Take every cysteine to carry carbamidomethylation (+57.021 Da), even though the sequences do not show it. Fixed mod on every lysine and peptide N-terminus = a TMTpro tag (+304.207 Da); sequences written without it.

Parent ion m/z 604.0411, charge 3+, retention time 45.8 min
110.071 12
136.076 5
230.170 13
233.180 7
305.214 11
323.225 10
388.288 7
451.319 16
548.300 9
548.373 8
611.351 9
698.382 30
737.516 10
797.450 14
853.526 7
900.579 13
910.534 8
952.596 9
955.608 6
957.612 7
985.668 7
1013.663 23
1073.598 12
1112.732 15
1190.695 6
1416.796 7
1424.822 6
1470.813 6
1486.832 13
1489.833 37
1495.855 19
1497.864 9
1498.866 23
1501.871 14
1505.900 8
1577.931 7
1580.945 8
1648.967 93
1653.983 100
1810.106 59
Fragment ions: [(451.32, "y1"), (611.35, "y2"), (698.38, "y3"), (797.45, "y4"), (910.53, "y5"), (1073.60, "y6"), (737.52, "b1"), (900.58, "b2"), (1013.66, "b3"), (1112.73, "b4"), (985.67, "a3"), (1810.11, "precursor"), (136.08, "immonium Y"), (305.21, "cleaved tag")]
Putative IDs:
1) KYLVSCK (99%)
Mods: only the fixed ones
Formula: C64[13C]21H143N13[15N]6O20S
Calculated mass: 1809.1004 Da
Precursor mass error: +0.6 ppm
Matched intensity: 34%
Backbone bonds with an ion: 6 of 6
Protein: Acyl-coenzyme A thioesterase 11 (Acot11, F1LX28)
Position in protein: 364-370
Residues the ladder does not order: none

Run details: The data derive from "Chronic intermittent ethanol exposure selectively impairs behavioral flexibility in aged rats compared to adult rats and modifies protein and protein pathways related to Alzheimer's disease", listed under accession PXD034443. The sample was taken from Rattus norvegicus. Recorded for this sample: material: hippocampus; time: young adult (8 weeks old at start); tmt mix: ethanol gavage and water gavage rats; fraction: 24. Digestion of the proteins employed trypsin. Instrument | Q Exactive HF.